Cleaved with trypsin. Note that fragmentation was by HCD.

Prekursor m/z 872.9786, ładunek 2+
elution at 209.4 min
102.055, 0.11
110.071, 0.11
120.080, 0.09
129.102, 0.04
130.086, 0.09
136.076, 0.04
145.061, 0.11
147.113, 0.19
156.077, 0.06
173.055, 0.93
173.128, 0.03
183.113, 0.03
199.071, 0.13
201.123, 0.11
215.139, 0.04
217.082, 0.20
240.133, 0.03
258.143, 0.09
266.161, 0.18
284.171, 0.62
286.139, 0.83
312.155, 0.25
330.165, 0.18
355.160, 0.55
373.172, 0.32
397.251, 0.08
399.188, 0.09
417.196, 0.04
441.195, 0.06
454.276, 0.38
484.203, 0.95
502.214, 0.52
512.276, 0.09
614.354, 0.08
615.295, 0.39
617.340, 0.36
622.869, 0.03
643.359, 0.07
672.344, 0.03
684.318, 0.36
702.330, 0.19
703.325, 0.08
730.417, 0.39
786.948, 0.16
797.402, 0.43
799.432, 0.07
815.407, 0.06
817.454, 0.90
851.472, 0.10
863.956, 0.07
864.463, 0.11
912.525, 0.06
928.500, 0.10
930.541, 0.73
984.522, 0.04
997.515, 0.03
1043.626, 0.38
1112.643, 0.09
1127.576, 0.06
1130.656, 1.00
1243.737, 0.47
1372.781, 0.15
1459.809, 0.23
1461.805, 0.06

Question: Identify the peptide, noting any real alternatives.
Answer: [Carbamyl]-ELSELSLLSLYGIHK (0.99)

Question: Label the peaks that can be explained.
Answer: 102.055 immonium E; 110.071 immonium H; 129.102 y1-H2O; 130.086 y1-NH3; 136.076 immonium Y; 145.061 a1; 147.113 y1; 173.055 b1; 173.128 internal-LS-CO; 183.113 internal-LS-H2O; 199.071 internal-SE-H2O; 201.123 internal-LS; 217.082 internal-SE; 258.143 a2; 266.161 y2-H2O; 284.171 y2; 286.139 b2; 312.155 internal-LSE-H2O; 330.165 internal-LSE; 355.160 b3-H2O; 373.172 b3; 397.251 y3; 417.196 internal-SELS; 454.276 y4; 484.203 b4-H2O; 502.214 b4; 615.295 b5; 617.340 y5; 684.318 b6-H2O; 702.330 b6; 730.417 y6; 786.948 y14^2; 797.402 b7-H2O; 815.407 b7; 817.454 y7; 864.463 precursor-NH3^2; 912.525 y8-H2O; 928.500 b8; 930.541 y8; 997.515 b9-H2O; 1043.626 y9; 1112.643 y10-H2O; 1130.656 y10; 1243.737 y11; 1372.781 y12; 1459.809 y13